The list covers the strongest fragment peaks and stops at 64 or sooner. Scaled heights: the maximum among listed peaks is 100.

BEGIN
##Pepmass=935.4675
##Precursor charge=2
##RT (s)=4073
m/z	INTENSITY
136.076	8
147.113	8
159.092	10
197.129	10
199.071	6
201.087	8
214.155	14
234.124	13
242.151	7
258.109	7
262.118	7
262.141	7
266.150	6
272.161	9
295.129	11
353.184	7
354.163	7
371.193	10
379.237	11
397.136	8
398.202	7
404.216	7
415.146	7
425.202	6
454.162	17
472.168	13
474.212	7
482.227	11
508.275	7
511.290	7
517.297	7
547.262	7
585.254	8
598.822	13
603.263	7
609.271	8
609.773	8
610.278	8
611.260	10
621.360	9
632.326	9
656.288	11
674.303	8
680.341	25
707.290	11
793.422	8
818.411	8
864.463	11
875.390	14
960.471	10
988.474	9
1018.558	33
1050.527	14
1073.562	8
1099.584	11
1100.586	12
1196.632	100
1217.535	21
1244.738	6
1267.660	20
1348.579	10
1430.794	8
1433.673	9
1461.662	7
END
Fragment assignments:
y1 +K	147.113
y2 +D	262.141
y4 +AA	404.216
y5 +I	517.297
y6 +D	632.326
y7 +W	818.411
y10 +PAL	1099.584
y11 +P	1196.632
y11^2	598.822
y12 +A	1267.660
b6	603.263
b7 +A	674.303
b2-H2O	199.071
b4-H2O	415.146
b5-H2O	472.168
b6-H2O	585.254
b7-H2O	656.288
int(GLA)	242.151
int(AAD)	258.109
int(APP)	266.150
int(TGL)	272.161
int(DIAA)	371.193
int(LAPP)	379.237
int(PPALWD)	680.341
imm. W	159.092
y10 isotope	1100.586
Proposed peptides:
1) ESDTGLAPPALWDIAADK (60%)
2) ESDTGLAPPALWDLAADK (40%)
Leucine and isoleucine cannot be told apart here.
Measured neutral mass: 1868.920 Da

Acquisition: Peptides were generated by digestion with trypsin. The fragments were produced by HCD.